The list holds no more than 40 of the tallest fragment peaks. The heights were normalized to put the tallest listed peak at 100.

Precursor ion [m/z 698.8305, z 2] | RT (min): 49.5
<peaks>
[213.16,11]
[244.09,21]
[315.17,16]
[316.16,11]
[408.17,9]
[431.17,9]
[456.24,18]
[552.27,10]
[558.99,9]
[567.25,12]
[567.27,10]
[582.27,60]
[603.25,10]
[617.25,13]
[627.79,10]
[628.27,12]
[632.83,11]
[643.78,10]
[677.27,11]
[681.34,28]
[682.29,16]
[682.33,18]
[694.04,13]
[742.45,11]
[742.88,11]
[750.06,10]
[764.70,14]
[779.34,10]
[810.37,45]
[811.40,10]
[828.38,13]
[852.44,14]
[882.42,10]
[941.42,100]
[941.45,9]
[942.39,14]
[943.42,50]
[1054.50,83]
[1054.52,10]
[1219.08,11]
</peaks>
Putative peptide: AGDVIMEVGC(+57.02)AFK
Match confidence: secure
Runners-up: -
Calculated mass: 1395.6527 Da
Precursor error: -4.4 ppm
Matched intensity: 47%
Bond coverage: 6 of 12
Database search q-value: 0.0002
Precursor neutral mass: 1395.646 Da
Ions assigned: 582.27 y5; 681.34 y6; 810.37 y7; 941.42 y8; 1054.50 y9; 244.09 b3; 456.24 b5; 213.16 internal-VI

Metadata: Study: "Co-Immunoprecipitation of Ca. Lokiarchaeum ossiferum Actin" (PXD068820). The sample was obtained from Candidatus Lokiarchaeum ossiferum. Experimental condition: material: formaldehyde-crosslinked cell lysate; treatment: anti-Lokiactin antibody pull-down; extract: immunoprecipitation, on-bead digest. Digested with trypsin. Instrument of acquisition: timsTOF HT.